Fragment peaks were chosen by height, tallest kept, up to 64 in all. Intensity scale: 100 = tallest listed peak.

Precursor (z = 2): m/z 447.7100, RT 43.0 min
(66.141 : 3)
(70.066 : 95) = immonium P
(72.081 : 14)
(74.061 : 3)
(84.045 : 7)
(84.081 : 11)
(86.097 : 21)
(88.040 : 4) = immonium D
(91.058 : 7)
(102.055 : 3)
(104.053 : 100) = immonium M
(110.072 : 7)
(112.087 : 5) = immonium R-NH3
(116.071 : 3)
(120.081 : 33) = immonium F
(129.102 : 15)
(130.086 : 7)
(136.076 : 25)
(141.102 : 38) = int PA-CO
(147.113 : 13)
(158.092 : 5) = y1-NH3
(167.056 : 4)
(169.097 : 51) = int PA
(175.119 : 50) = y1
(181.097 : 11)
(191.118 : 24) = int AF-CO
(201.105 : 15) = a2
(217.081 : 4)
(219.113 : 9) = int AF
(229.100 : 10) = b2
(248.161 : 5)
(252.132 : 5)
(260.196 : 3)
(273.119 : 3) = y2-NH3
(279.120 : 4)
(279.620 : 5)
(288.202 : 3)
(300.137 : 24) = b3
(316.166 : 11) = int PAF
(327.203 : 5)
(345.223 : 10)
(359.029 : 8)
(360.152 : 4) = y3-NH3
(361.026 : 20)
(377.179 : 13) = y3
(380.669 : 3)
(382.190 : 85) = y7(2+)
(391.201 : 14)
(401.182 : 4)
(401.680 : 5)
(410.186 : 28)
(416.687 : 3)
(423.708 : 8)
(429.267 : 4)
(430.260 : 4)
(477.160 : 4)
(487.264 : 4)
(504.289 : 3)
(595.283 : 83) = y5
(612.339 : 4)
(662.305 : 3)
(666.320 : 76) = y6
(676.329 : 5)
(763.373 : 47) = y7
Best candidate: MPAFASDR (prob. 0.99)
PTMs: none
Formula: C38H59N11O12S
Monoisotopic mass: 893.4065 Da
Error: -1.2 ppm
Matched intensity: 71%
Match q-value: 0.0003
Source protein: Uncharacterized protein (PBR_1811, D8DUR0)
Measured neutral mass: 893.405 Da
Order taken from the database: F4-A5, S6-D7

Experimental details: The specimen is from Segatella baroniae B14. Proteolysis: trypsin. Note that the data were acquired on Q Exactive HF with HCD fragmentation.